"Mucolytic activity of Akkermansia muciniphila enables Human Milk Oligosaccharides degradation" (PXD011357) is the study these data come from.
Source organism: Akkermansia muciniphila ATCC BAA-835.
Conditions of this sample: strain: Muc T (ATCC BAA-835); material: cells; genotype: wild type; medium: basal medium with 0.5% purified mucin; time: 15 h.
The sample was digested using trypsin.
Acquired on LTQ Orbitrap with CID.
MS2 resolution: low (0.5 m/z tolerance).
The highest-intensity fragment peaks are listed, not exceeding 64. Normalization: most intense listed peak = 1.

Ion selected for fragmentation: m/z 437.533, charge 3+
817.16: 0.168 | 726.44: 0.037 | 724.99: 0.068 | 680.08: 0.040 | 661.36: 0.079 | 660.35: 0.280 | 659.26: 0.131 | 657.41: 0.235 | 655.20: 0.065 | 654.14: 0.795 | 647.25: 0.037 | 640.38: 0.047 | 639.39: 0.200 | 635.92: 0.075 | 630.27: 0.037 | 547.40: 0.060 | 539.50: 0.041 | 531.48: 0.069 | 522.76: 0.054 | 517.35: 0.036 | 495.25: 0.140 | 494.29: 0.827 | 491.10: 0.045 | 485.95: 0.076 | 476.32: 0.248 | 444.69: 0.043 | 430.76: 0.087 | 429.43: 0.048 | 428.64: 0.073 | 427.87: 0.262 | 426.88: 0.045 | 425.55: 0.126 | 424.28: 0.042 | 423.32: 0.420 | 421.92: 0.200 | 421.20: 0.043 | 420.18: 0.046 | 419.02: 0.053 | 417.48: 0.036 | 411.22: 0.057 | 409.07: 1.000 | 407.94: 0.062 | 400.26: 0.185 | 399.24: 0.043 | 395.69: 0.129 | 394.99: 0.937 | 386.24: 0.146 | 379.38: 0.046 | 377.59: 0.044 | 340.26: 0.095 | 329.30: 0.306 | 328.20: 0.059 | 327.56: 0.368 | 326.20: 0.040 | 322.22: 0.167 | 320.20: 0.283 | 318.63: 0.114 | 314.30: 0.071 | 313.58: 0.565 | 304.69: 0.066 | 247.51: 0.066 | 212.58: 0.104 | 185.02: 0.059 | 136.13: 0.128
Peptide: C(cam)KDSYYATFR
Confidence: almost certain, 99%
Other candidates: none in contention
Backbone bonds with an ion: 5 of 9
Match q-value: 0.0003
Protein: TonB-dependent receptor (Amuc_0336, B2UMW9)
Protein's organism: Akkermansia muciniphila
Order taken from the database: C1-S4, F9-R10
Interpreted peaks:
322.22	y2
423.32	y3
494.29	y4
657.41	y5
329.30	y5^2
491.10	b4
654.14	b5
327.56	b5^2
817.16	b6
409.07	b6^2
444.69	b7^2
476.32	y4-H2O
639.39	y5-H2O
320.20	y5-H2O^2
386.24	b3-H2O
318.63	b5-H2O^2
400.26	b6-H2O^2
136.13	immonium Y
424.28	y3 M+1
640.38	y5-H2O M+1
655.20	b5 M+1